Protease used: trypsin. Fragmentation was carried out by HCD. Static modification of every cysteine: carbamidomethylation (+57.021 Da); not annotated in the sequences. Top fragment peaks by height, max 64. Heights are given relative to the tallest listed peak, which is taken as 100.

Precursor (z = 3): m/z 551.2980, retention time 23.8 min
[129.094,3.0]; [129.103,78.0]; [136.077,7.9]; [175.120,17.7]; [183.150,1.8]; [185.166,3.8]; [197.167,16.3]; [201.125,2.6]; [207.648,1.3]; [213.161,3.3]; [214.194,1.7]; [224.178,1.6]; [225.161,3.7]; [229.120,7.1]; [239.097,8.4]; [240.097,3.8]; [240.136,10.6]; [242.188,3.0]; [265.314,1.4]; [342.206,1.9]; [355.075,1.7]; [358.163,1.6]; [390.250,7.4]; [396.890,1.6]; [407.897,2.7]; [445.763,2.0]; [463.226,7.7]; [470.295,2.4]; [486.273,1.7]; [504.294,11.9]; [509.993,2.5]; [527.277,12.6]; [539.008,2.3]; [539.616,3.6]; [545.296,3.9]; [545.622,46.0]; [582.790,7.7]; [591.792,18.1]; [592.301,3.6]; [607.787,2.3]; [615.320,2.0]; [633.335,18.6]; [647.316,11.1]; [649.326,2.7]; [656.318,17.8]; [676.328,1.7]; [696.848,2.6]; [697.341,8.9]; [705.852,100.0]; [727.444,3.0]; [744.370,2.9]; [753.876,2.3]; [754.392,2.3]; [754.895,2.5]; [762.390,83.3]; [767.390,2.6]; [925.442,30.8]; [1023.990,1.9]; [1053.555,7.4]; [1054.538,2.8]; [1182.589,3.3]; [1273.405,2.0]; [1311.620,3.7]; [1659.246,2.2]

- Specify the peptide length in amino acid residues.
  Number of residues: 13.

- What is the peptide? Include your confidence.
  1. KIVEEKYEENSKR (confident, 99%)

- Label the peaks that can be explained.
  Imm-Y	136.077
y1	175.120
int IV-CO	185.166
int VE-CO	201.125
int IV	213.161
a2	214.194
b2-H2O	224.178
b2-NH3	225.161
int VE	229.120
b2	242.188
int IVE	342.206
int VEE	358.163
y3	390.250
b7^2+	445.763
y7^2+	463.226
b4	470.295
y4	504.294
y8^2+	527.277
prec-H2O^3+	545.296
prec-NH3^3+	545.622
y9-H2O^2+	582.790
y9^2+	591.792
y5-H2O	615.320
y5	633.335
y10-H2O^2+	647.316
y10^2+	656.318
y11-H2O^2+	696.848
y11-NH3^2+	697.341
y11^2+	705.852
b6	727.444
y6-H2O	744.370
y12-NH3^2+	753.876
y12^2+	762.390
y7	925.442
y8	1053.555
y9	1182.589
y10	1311.620

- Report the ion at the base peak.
  At m/z 705.852: y11^2+, corresponding to the last 11 residues (VEEKYEENSKR), charge 2+.

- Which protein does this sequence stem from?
  Serine/threonine-protein kinase Nek11 (NEK11, Q8NG66), residues 362 to 374.

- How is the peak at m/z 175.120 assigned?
  Ion y1 is the peak at m/z 175.120: the last residue (R), charge 1+.

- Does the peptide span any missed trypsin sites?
  Cleavage was missed after K1, K6 and K12, for a total of 3.